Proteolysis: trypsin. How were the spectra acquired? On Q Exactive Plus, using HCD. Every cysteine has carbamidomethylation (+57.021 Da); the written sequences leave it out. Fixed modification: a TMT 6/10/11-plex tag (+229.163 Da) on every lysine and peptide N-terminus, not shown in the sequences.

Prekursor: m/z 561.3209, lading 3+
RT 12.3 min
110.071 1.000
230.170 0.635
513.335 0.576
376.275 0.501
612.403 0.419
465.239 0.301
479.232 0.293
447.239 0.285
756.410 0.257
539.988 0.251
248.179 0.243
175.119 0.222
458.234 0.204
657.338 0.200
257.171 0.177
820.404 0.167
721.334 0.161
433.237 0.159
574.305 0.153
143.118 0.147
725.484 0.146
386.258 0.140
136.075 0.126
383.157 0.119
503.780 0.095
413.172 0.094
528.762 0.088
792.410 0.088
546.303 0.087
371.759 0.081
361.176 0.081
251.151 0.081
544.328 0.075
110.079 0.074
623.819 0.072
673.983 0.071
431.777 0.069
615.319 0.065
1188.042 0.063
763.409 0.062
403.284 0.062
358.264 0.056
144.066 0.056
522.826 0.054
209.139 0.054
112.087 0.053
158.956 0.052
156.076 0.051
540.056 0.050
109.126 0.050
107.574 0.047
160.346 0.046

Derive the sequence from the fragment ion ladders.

The 3+ precursor ion, m/z 561.3209, has neutral mass 1680.941 Da.

y series from the C-terminal end, starting value H2O + H+ (19.018):
y1 376.275: +357.257 = K(+229.16)
y2 513.335: +137.060 = H
y3 612.403: +99.068 = V
y4 725.484: +113.081 = L/I
Gap from the last y ion to MH+: 956.46 = a gap (residues unknown)

Reading the b ions from the N-terminus, with a proton (1.007) as the start:
b 574.305: +573.298 = a gap (residues unknown)
b 721.334: +147.029 = M(+15.99)
b 820.404: +99.070 = V

From b 820.404, y 725.484 and the neutral mass: 137.07 = H

Reading, N- to C-terminus: (573.298 Da)M[+15.9949]VHLVHK (unresolved stretches are given as masses). L is written for L/I.

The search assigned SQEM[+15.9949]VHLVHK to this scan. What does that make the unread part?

Gap 573.298 -> [+229.1629]-SQE (573.296)
The whole peptide comes to 1680.939 Da, against 1680.941 measured.

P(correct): 0.99
Explained peaks: H immonium 110.07; tag ion 230.17; internal-HL 251.15; y2++ 257.17; y1-H2O 358.26; y1 376.28; y5++ 431.78; b6++ 479.23; y2 513.34; precursor-CH4SO+++ 539.99; a3 546.30; b3 574.31; y3 612.40; b4-CH4SO 657.34; b4 721.33; y4 725.48; b5-CH4SO 756.41; a5 792.41; b5 820.40